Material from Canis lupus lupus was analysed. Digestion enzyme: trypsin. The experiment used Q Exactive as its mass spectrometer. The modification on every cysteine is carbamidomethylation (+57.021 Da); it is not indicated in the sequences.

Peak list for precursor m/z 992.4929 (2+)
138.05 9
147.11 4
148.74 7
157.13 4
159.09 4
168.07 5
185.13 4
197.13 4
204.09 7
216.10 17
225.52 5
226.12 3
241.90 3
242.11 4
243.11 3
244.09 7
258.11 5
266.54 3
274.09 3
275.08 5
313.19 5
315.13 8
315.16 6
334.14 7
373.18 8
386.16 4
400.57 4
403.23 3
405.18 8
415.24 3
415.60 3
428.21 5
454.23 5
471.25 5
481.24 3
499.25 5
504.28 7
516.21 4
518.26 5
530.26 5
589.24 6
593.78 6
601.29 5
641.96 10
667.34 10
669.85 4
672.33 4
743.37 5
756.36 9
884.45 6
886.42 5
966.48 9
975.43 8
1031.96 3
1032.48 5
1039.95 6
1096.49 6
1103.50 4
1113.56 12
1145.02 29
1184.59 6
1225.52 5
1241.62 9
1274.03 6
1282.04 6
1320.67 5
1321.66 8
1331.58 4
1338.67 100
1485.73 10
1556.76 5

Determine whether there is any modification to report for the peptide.
Modifications to report: none.

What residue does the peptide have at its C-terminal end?
Lysine [K].

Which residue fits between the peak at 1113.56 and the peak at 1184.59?
Observed 71.03, residue mass 71.04, matched to alanine (A).

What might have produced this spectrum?
* ALQDAFPGAFGELYTQGAK, high, 99%

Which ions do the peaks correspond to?
y13 1338.67
internal QD-28 216.10
y10 1113.56
y14 1485.73
y6 667.34
y9 966.48
y12 1241.62
internal QDA 315.13
y13-17 1321.66
internal AFGE 405.18
y5 504.28
internal QD 244.09
internal DAF 334.14
y11 1184.59
b3 313.19
y15 1556.76
b5 499.25
y13-18 1320.67
b4 428.21
b7 743.37
a5 471.25
b2 185.13
y1 147.11
y13(2+) 669.85
a2 157.13
y4 403.23
b5-18 481.24
internal PGA 226.12

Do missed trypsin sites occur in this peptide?
Zero.